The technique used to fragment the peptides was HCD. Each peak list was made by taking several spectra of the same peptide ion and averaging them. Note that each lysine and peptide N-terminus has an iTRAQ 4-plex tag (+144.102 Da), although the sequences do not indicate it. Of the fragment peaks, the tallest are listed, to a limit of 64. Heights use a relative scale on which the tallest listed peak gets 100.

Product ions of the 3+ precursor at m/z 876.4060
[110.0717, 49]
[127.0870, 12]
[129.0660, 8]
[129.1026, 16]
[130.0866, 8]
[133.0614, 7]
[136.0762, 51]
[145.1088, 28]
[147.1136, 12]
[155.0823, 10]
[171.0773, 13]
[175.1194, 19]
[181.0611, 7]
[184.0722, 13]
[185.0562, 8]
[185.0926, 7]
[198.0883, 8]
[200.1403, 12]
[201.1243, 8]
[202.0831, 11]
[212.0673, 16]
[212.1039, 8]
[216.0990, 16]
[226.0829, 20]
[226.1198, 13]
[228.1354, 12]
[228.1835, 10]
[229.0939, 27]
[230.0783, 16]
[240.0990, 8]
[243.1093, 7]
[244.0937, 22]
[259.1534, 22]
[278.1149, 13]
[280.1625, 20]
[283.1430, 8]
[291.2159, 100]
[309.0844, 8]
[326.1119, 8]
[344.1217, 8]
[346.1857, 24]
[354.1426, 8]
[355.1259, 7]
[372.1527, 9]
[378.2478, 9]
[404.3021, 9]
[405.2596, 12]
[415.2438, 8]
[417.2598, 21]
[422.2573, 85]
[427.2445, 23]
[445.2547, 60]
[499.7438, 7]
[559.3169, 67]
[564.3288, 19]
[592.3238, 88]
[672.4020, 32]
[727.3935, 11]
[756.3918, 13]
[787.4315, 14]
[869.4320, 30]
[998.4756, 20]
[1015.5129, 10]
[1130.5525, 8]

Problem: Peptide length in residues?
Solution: 19 residues.

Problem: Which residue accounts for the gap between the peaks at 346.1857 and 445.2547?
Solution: They sit 99.0690 apart, and that matches valine (V) (residue mass 99.0684).

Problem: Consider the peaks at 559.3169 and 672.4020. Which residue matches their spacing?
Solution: The step is 113.0851; leucine or isoleucine (L/I) has residue mass 113.0841 and matches it.

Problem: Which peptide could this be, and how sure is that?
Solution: NSVFYNEQNEENNNDIHMK (confidence 99%)

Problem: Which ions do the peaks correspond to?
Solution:
mz,ion
110.07,imm H
136.08,imm Y
145.11,intact tag
202.08,ND-CO internal
216.10,NE-CO internal
226.08,NE-H2O internal
229.09,NN internal
230.08,ND internal
243.11,QN internal
244.09,NE internal
259.15,b1
278.11,YN internal
280.16,y3++
291.22,y1
344.12,NND internal
346.19,b2
354.14,NEQ-H2O internal
372.15,NEQ internal
417.26,a3
422.26,y2
427.24,b3-H2O
445.25,b3
499.74,y7-NH3++
559.32,y3
564.33,a4
592.32,b4
672.40,y4
787.43,y5
869.43,b6
998.48,b7
1015.51,y7

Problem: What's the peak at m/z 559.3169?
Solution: The peak at m/z 559.3169 is assigned to y3, which represents the last 3 residues (HMK), charge 1+.

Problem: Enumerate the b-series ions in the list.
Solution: b1, b2, b3, b4, b6 and b7.

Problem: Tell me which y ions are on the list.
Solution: y1, y2, y3, y4, y5 and y7.